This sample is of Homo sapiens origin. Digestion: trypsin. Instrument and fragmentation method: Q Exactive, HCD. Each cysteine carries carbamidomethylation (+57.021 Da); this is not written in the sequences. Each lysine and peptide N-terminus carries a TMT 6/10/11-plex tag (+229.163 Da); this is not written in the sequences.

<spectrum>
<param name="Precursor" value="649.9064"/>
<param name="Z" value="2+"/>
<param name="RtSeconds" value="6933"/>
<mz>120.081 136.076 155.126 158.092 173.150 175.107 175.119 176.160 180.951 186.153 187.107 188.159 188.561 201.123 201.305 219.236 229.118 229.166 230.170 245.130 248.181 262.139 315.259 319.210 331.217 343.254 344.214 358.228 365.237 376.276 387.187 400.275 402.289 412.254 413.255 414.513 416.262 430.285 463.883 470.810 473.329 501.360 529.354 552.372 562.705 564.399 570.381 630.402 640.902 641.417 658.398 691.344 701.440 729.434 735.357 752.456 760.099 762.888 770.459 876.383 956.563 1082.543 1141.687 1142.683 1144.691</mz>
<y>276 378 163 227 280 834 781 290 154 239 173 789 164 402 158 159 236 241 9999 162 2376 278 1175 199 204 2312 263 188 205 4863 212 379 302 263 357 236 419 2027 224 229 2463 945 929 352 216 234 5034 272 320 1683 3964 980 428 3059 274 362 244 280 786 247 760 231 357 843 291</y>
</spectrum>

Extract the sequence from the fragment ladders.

The precursor is at m/z 649.9064, its charge is 2+, and its neutral mass is 1297.798 Da.

y series, C-terminal residue first, counted from water plus a proton (19.018):
y1 376.276: +357.258 = K(+229.16)
y2 473.329: +97.053 = P
y3 570.381: +97.052 = P
y4 641.417: +71.036 = A
y5 770.459: +129.042 = E
y7 956.563: +186.104 = a gap, perhaps S + V
The gap from the last y ion to the whole peptide (MH+) is 342.24, which corresponds to L/I with the terminal +229.16

Here is the b series, read from the N-terminus and starting from a proton (1.007):
b1 343.254: +342.247 = L/I with the terminal +229.16
b2 430.285: +87.031 = S
b3 529.354: +99.069 = V
b4 658.398: +129.044 = E
b5 729.434: +71.036 = A
Delta (MH+ - H2O - last b): 551.36 = a gap that this step does not resolve

Calculated mass 1297.801 Da; matched peptide LSVEAPPK. Note that the steps do not separate L from I.

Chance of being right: 0.99
Interpreted peaks: cleaved tag = 230.170; y3 = 570.381; y1 = 376.276; b4 = 658.398; b5 = 729.434; y2 = 473.329; b1 = 343.254; b2 = 430.285; y4 = 641.417; a1 = 315.259; a3 = 501.360; b3 = 529.354; y5 = 770.459; y7 = 956.563; a5 = 701.440; internal VE-CO = 201.123; y5-H2O = 752.456; y3-H2O = 552.372; prec-H2O 2+ = 640.902; a2 = 402.289; a4 = 630.402; internal VE = 229.118; internal SVEA = 387.187; internal SV = 187.107